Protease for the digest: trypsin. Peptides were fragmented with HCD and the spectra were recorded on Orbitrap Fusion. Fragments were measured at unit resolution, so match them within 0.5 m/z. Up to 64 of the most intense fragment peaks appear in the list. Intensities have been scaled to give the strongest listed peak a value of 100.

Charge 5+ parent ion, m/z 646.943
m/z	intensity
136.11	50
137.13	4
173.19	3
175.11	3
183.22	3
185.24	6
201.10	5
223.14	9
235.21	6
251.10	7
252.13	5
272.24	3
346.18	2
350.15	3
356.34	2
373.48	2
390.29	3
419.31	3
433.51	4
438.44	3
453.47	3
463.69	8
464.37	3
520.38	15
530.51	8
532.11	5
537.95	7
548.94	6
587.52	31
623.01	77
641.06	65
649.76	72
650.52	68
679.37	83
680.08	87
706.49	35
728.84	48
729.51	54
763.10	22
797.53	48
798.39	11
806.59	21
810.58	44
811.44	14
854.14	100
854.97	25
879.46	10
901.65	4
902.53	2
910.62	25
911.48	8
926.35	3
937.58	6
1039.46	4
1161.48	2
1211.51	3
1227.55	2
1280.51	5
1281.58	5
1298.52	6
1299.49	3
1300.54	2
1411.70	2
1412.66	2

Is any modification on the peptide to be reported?
Negative.

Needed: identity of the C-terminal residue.
Arginine [R].

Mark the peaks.
136.11 (imm. Y), 175.11 (y1), 235.21 (b2-NH3), 272.24 (y2), 390.29 (b6++), 419.31 (y3), 438.44 (y6++), 463.69 (b7++), 520.38 (b8++), 530.51 (y8++), 548.94 (b9++), 587.52 (y9++), 623.01 (y10++), 649.76 (b11++), 679.37 (y11++), 706.49 (b12++), 728.84 (y12++), 763.10 (b13++), 797.53 (b14-H2O++), 806.59 (b14++), 810.58 (y13++), 854.14 (y14++), 901.65 (y15-H2O++), 910.62 (y15++), 926.35 (b7), 937.58 (b16++), 1039.46 (b8), 1211.51 (b10), 1280.51 (b11-H2O), 1298.52 (b11), 1299.49 (b11 iso1), 1411.70 (b12)

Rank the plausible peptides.
HNERLEFLGDSILSYVIANALYHRFPR
Posterior probability: 99%
Next best: n/a

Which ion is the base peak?
The peak at m/z 854.14 is the ion y14++, which here means the last 14 residues (SYVIANALYHRFPR), charge 2+.

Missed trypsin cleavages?
2, located after R4 and R24.

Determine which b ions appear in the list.
b6, b7, b8, b9, b10, b11, b12, b13, b14 and b16.